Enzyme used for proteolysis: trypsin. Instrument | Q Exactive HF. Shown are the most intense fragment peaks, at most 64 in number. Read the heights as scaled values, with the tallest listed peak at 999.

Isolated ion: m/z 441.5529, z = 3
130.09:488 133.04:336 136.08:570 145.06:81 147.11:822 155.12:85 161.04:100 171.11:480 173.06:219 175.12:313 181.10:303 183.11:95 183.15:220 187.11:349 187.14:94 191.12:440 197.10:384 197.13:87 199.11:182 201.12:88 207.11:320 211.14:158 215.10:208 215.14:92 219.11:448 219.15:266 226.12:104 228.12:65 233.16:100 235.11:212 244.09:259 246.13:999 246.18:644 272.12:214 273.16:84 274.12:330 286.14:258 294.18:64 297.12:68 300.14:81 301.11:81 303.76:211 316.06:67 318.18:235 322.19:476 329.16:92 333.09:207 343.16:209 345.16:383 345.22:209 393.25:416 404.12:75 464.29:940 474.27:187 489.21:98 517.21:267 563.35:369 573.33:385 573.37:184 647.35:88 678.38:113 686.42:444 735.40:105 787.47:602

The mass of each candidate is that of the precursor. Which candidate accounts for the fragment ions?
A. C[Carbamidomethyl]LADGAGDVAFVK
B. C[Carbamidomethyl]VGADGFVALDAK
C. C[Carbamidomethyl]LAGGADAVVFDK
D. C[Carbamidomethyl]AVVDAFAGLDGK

Selected: A, C[Carbamidomethyl]LADGAGDVAFVK.

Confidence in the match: firm
Assignments:
147.11  y1
246.18  y2
393.25  y3
197.13  y3++
464.29  y4
563.35  y5
678.38  y6
735.40  y7
274.12  b2
345.16  b3
517.21  b5
130.09  y1-NH3
133.04  a1
246.13  a2
489.21  a5
244.09  internal ADG
272.12  internal GDV
286.14  internal DVA
301.11  internal DGAG
318.18  internal VAF
343.16  internal AGDV